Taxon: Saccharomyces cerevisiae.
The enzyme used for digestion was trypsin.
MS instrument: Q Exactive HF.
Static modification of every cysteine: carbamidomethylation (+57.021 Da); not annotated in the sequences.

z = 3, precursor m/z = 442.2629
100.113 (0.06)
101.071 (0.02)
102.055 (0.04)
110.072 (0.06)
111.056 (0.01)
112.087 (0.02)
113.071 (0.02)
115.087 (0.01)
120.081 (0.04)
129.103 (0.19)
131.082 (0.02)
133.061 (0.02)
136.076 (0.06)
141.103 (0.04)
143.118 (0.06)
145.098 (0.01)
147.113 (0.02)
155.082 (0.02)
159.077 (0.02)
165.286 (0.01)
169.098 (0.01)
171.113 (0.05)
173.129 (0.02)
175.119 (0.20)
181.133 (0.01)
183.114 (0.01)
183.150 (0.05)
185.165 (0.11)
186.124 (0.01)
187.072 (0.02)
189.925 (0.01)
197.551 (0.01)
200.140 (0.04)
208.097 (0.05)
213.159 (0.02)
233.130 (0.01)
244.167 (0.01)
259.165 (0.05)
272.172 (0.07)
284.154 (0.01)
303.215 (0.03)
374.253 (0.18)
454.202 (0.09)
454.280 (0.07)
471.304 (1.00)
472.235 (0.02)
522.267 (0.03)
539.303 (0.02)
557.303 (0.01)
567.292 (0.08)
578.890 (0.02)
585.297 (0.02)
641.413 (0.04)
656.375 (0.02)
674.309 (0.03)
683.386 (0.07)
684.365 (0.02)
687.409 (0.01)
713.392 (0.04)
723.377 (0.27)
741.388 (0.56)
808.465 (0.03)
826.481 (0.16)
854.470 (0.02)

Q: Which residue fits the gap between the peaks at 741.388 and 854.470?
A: Spacing 113.082 -> leucine or isoleucine (L/I), residue mass 113.084.

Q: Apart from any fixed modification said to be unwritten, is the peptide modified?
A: Nope.

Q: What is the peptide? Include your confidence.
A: EGERLVGIPAKR
Chance of being right: 99%
Also possible: none found

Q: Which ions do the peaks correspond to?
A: 102.055 is a1, 112.087 is R-NH3 immonium, 141.103 is internal PA-CO, 143.118 is internal GI-CO, 159.077 is a2, 169.098 is internal PA, 171.113 is internal GI, 175.119 is y1, 185.165 is internal LV-CO, 187.072 is b2, 200.140 is internal AK, 213.159 is internal LV, 303.215 is y2, 374.253 is y3, 454.202 is b4-H2O, 454.280 is y4-NH3, 471.304 is y4, 557.303 is a5, 567.292 is b5-H2O, 585.297 is b5, 641.413 is y6, 656.375 is a6, 684.365 is b6, 713.392 is a7, 723.377 is b7-H2O, 741.388 is b7, 826.481 is a8, 854.470 is b8

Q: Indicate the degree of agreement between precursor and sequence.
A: We calculate m/z 442.2614, so the error is +3.5 ppm.

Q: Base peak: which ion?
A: The ion y4 accounts for m/z 471.304: the last 4 residues (PAKR), charge 1+.

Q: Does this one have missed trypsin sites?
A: The number of missed sites is 2: after R4 and K11.